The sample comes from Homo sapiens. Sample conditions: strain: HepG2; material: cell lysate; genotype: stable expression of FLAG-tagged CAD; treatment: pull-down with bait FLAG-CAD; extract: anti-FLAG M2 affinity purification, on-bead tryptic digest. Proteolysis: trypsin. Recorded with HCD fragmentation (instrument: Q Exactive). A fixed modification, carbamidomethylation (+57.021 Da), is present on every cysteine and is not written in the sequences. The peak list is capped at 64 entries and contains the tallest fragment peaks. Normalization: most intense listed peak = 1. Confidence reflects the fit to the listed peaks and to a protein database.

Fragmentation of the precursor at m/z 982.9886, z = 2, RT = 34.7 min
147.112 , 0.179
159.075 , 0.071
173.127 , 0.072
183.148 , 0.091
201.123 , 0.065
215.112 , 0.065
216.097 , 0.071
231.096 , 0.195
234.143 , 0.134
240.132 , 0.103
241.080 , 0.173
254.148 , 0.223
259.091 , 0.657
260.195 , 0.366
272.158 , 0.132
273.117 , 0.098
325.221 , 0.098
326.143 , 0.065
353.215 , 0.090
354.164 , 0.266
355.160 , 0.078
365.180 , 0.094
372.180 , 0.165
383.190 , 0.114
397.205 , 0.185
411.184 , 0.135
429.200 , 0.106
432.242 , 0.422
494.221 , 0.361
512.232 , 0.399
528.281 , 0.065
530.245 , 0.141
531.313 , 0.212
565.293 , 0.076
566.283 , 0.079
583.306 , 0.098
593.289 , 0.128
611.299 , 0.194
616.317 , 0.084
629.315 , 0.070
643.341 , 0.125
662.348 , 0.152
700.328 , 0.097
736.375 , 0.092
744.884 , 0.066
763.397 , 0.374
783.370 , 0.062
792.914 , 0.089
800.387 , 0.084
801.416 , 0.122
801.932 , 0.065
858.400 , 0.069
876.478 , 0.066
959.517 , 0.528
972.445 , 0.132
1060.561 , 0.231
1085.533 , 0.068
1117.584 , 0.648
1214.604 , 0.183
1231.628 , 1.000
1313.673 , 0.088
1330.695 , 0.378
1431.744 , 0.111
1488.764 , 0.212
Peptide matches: not identified